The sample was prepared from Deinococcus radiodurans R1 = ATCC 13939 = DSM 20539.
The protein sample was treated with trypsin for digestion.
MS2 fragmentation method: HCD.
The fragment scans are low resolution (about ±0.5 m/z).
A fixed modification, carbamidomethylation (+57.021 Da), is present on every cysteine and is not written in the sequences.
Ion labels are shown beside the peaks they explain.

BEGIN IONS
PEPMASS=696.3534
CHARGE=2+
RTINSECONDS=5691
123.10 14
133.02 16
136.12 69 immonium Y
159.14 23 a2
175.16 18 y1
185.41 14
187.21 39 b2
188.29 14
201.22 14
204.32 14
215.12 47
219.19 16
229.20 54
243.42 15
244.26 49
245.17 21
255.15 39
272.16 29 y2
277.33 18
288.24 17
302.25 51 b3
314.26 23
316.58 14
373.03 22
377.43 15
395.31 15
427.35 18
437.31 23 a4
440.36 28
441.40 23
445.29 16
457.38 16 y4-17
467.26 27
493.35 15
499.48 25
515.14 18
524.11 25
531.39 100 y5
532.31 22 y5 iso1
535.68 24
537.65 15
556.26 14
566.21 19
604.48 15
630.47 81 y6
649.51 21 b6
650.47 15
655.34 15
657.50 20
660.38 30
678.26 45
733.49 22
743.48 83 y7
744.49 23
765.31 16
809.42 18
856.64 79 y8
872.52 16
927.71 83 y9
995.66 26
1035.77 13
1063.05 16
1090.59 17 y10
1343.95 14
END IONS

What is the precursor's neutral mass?
Neutral mass: 1390.692 Da; formula: (m/z − 1.00728) × 2.

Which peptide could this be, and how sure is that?
DADYALLVGAMPR
Estimated probability: 0.99

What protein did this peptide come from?
Malate dehydrogenase (mdh, Q9RXI8), residues 82 to 94.